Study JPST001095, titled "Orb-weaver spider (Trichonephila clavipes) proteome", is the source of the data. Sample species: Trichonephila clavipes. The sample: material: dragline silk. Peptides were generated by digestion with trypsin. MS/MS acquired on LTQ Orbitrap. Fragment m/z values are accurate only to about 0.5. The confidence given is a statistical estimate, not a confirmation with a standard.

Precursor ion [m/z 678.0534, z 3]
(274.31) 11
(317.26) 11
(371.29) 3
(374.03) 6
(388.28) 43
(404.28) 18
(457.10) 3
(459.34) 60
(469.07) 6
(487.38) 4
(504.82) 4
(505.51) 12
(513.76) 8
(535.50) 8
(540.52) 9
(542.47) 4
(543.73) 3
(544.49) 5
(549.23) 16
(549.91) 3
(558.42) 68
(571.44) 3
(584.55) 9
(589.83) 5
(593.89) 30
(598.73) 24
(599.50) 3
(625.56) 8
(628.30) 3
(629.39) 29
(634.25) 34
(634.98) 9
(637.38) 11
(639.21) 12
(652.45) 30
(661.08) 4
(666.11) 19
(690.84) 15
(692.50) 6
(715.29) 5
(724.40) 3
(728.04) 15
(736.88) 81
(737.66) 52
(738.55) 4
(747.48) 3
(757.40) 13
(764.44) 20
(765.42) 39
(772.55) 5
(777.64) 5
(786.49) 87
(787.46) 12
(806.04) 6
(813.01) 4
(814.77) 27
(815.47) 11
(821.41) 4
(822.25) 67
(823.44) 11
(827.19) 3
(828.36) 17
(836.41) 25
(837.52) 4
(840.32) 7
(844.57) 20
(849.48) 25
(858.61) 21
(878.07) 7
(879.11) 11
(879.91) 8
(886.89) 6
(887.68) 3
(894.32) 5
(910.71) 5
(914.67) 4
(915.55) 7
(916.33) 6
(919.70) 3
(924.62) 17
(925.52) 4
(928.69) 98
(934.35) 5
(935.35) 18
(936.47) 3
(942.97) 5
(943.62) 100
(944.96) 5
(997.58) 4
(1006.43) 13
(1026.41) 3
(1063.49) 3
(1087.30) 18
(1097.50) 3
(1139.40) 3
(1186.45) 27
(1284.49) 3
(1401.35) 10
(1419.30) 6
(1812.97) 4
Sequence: AISASKPSANVAVAIFTSGLK
Match confidence: confident
Modified residues: none; Elemental formula: C91H154N24O28; Theoretical neutral mass: 2031.1364 Da; Error: +0.9 ppm; Matched intensity: 36%; Cleavages seen: 12 of 20; Protein: Aciniform spidroin 1A variant 1 (AcSp1A1, A0A8X6WHC4); Taxon: Trichonephila clavipes; Neutral mass: 2031.138 Da
Fragment assignments: 943.62 b20++, 558.42 b6, 765.42 y7, 634.25 b14++, 652.45 y6, 814.77 b17++, 836.41 y8, 849.48 b18-H2O++, 598.73 b13++, 858.61 b18++, 764.44 b16++, 935.35 y9, 404.28 y4, 924.62 y19++, 549.23 b12++, 690.84 b15++, 1006.43 y10, 505.51 y5 or b11-NH3++, 317.26 y3, 513.76 b11++, 886.89 b19++, 487.38 y5-H2O, 837.52 y8 13C, 724.40 b8-H2O, 936.47 y9 13C, 1026.41 b11, 747.48 y7-H2O, 1097.50 b12